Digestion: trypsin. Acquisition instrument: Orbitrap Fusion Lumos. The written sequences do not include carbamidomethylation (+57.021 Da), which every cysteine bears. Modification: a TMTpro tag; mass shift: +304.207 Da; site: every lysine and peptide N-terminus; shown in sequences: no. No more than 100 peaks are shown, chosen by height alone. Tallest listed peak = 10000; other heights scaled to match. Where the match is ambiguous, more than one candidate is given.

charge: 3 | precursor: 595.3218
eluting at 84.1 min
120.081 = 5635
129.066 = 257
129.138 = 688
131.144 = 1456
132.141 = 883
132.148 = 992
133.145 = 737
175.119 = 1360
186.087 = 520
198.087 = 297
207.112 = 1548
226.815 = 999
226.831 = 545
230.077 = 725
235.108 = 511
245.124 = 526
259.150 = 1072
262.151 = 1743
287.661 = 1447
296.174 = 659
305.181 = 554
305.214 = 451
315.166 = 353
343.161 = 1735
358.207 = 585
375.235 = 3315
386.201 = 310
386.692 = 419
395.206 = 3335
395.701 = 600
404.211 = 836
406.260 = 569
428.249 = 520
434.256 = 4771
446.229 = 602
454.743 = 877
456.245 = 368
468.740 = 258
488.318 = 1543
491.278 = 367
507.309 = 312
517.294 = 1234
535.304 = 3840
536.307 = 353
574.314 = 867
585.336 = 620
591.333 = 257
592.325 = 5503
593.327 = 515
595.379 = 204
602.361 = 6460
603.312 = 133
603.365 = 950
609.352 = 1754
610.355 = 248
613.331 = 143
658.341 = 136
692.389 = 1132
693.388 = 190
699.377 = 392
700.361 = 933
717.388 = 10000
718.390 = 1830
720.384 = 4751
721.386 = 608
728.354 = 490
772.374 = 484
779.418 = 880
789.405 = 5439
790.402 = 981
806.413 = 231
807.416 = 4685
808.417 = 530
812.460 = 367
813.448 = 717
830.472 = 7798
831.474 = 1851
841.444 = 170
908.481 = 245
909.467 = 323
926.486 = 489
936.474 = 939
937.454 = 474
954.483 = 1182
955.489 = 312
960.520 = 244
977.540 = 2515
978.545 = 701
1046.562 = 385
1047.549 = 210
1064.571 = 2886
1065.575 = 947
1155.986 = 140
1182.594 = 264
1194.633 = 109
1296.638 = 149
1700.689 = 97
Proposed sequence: ETGQSFLDNILSR (confidence 0.99)
Chemical formula: C71[13C]7H127N19[15N]2O26; Backbone bonds with an ion: 12 of 12; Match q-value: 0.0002; Neutral mass: 1782.944 Da
Fragment matches: 120.081 Imm-F; 129.138 reporter; 131.144 reporter; 132.141 reporter; 132.148 reporter; 133.145 reporter; 175.119 y1; 186.087 internal-GQ; 207.112 internal-SF-CO; 230.077 internal-DN; 235.108 internal-SF; 245.124 y2-NH3; 262.151 y2; 305.214 tag ion; 343.161 internal-LDN; 358.207 y3-NH3; 375.235 y3; 406.260 a1; 428.249 internal-NILS; 434.256 b1; 456.245 internal-LDNI; 488.318 y4; 507.309 a2; 517.294 b2-H2O; 535.304 b2; 536.307 b2 13C; 574.314 b3-H2O; 585.336 y5-NH3; 592.325 b3; 593.327 b3 13C; 602.361 y5; 603.365 y5 13C; 692.389 a4; 693.388 a4 13C; 699.377 y6-H2O; 700.361 y6-NH3; 717.388 y6; 718.390 y6 13C; 720.384 b4; 721.386 b4 13C; 779.418 a5; 789.405 b5-H2O; 790.402 b5-H2O 13C; 807.416 b5; 808.417 b5 13C; 812.460 y7-H2O; 813.448 y7-NH3; 830.472 y7; 831.474 y7 13C; 926.486 a6; 936.474 b6-H2O; 937.454 b6-NH3; 954.483 b6; 955.489 b6 13C; 960.520 y8-NH3; 977.540 y8; 978.545 y8 13C; 1046.562 y9-H2O; 1047.549 y9-NH3; 1064.571 y9; 1065.575 y9 13C; 1182.594 b8; 1296.638 b9